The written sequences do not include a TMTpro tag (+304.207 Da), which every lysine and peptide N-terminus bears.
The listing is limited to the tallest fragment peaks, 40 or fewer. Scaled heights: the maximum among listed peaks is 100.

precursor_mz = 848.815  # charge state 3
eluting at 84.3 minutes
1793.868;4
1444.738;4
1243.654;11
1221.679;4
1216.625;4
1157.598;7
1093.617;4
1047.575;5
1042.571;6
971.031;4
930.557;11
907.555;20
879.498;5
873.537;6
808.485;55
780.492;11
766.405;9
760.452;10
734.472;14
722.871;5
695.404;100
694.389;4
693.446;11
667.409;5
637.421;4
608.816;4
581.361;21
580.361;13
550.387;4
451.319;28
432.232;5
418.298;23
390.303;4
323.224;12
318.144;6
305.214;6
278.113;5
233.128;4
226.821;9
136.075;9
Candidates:
1. QVLDLGYQFQSINPSVK	99%
Modifications: only the fixed ones; Share of listed intensity explained: 22%; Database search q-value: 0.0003; Protein match: Uncharacterized protein (Bd1584, Q6MMP2); Observed mass: 2543.423 Da
Matched peaks:
y1	451.319
y4	734.472
b6	930.557
b4	760.452
imm Y	136.075
tag ion	305.214
b5	873.537
y16-H2O++	1047.575
b7	1093.617
b8	1221.679
y2	550.387
y3	637.421

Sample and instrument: Material from Bdellovibrio bacteriovorus HD100 was analysed. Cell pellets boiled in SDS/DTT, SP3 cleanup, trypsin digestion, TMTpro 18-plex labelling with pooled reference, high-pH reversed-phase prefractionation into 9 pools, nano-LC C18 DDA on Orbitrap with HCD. Recorded for this sample: strain: HD100 and K-12 MG1655; material: cell pellet; genotype: wild type; medium: Ca/HEPES buffer. Digest: trypsin. Run on Orbitrap Fusion Lumos.